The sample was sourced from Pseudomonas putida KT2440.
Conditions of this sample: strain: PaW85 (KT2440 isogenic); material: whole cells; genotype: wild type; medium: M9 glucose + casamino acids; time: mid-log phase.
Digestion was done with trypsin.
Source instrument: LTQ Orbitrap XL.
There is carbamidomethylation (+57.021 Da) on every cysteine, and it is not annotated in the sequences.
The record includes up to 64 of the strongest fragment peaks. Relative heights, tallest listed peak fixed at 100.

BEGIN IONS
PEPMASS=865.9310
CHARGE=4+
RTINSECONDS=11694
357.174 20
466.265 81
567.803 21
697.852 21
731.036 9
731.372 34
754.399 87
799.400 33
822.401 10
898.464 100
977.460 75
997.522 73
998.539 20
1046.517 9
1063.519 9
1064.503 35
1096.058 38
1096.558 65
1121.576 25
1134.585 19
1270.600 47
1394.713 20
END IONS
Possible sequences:
#1 SSVWELKTDSHPTIDAADLPYHVVAFDYGVK (probable)
PTMs: none
Elemental formula: C159H234N38O49
Calculated mass: 3459.6987 Da
Mass error: -1.1 ppm
Share of listed intensity explained: 82%
Protein: Carbamoyl phosphate synthase small chain (carA, Q88DU5)
Protein positions: 172-202
Species: Pseudomonas putida
Residues the ladder does not order: S1-D9, S10-H11, P12-D18, P20-Y21, A25-D27, Y28-K31
Explained peaks: 466.265 is y4 | 799.400 is y7 | 898.464 is y8 | 997.522 is y9 | 1134.585 is y10 | 567.803 is y10^2+ | 1394.713 is y12 | 697.852 is y12^2+ | 754.399 is y13^2+ | 1096.058 is y20^2+ | 731.036 is y20^3+ | 1046.517 is b9 | 1270.600 is b11 | 977.460 is b18^2+ | 1096.558 is y20^2+ isotope